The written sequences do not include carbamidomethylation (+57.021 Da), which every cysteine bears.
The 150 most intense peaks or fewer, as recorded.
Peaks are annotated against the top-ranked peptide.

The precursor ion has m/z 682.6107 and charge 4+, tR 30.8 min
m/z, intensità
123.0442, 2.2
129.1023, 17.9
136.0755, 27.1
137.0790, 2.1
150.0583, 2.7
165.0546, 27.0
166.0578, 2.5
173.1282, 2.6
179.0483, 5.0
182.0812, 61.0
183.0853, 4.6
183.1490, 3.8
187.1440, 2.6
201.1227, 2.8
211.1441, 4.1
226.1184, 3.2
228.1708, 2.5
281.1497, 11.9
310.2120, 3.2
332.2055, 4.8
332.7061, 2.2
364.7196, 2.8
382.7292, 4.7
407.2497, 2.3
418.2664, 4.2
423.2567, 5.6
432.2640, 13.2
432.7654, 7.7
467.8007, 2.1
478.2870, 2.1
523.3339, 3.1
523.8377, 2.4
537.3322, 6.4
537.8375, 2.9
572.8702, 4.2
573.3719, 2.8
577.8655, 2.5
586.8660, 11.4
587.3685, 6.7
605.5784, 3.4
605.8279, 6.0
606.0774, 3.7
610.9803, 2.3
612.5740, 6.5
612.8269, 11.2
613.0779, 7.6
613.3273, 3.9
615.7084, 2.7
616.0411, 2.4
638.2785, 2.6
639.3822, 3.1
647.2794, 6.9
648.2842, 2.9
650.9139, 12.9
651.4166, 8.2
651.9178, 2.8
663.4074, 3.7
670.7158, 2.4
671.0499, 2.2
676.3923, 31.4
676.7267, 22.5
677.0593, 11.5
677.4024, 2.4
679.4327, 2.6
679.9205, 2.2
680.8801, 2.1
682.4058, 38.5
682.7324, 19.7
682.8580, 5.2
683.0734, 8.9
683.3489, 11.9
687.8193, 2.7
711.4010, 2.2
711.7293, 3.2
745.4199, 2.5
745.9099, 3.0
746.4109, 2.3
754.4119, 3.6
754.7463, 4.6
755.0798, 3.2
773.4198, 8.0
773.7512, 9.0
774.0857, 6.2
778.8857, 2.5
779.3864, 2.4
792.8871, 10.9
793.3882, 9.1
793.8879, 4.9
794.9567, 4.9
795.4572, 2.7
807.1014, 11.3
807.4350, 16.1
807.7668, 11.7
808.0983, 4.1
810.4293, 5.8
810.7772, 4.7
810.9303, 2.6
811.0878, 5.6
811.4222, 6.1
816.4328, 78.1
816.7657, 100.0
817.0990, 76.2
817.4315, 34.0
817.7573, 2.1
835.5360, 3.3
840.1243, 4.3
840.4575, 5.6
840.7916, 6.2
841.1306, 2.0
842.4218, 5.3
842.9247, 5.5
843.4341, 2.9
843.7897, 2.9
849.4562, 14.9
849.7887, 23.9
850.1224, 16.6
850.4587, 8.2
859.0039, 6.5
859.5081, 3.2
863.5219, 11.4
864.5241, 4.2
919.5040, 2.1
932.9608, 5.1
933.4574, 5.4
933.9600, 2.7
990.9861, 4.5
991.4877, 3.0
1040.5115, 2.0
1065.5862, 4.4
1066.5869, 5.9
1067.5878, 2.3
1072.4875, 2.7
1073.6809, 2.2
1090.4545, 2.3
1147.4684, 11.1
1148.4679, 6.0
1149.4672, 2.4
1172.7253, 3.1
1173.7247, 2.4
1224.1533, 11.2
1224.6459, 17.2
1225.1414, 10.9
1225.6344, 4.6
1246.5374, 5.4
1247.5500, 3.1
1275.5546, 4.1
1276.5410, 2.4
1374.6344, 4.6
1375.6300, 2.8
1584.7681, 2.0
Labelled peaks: 182.0812 = y1 +Y, 281.1497 = y2 +V, 932.9608 = y17²⁺, 407.2497 = b3 +RIH, 478.2870 = b4 +A, 663.4074 = b6 +GK, 332.2055 = b6²⁺, 382.7292 = b7²⁺ +T, 863.5219 = b8 +V, 432.2640 = b8²⁺, 537.3322 = b10²⁺ +PI, 1172.7253 = b11 +V, 586.8660 = b11²⁺, 650.9139 = b12²⁺ +K, 679.4327 = b13²⁺ +G, 1066.5869 = b20²⁺, 711.4010 = b20³⁺, 754.4119 = b21³⁺ +E, 773.4198 = b22³⁺ +G, 1224.1533 = b23²⁺ +E, 816.4328 = b23³⁺, 849.4562 = b24³⁺ +V, 423.2567 = b8-H2O²⁺, 577.8655 = b11-H2O²⁺, 173.1282 = internal-TV-CO, 183.1490 = internal-PI-CO, 201.1227 = internal-TV, 211.1441 = internal-PI, 228.1708 = internal-VK, 310.2120 = internal-VPI, 136.0755 = imm(Y), 137.0790 = imm(Y) 13C, 183.0853 = y1 13C, 332.7061 = b6²⁺ 13C, 432.7654 = b8²⁺ 13C, 537.8375 = b10²⁺ 13C, 587.3685 = b11²⁺ 13C, 651.4166 = b12²⁺ 13C, 651.9178 = b12²⁺ 13C2, 711.7293 = b20³⁺ 13C, 754.7463 = b21³⁺ 13C, 755.0798 = b21³⁺ 13C2, 773.7512 = b22³⁺ 13C, 774.0857 = b22³⁺ 13C2, 816.7657 = b23³⁺ 13C, 817.0990 = b23³⁺ 13C2, 817.4315 = b23³⁺ 13C3, 849.7887 = b24³⁺ 13C, 850.1224 = b24³⁺ 13C2, 850.4587 = b24³⁺ 13C3, 864.5241 = b8 13C, 933.4574 = y17²⁺ 13C, 933.9600 = y17²⁺ 13C2, 1173.7247 = b11 13C, 1224.6459 = b23²⁺ 13C, 1225.1414 = b23²⁺ 13C2, 1225.6344 = b23²⁺ 13C3
Candidates, best first: {"RIHAGKTVPIVKGGEATRMEEGEVY": 0.99}
PTMs: none
Calculated mass: 2726.4174 Da
Error: -1.4 ppm
Cleavages seen: 14 of 24
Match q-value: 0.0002
Taxon: Homo sapiens
Measured neutral mass: 2726.414 Da
Residues the ladder does not order: R1-H3, G5-K6, P9-I10, G14-E20

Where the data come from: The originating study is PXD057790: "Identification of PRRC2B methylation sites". The sample is from Homo sapiens. The sample: strain: HEK 293T; extract: chymotrypsin digest. Digested with chymotrypsin. The instrument was Q Exactive, and the fragmentation method was HCD.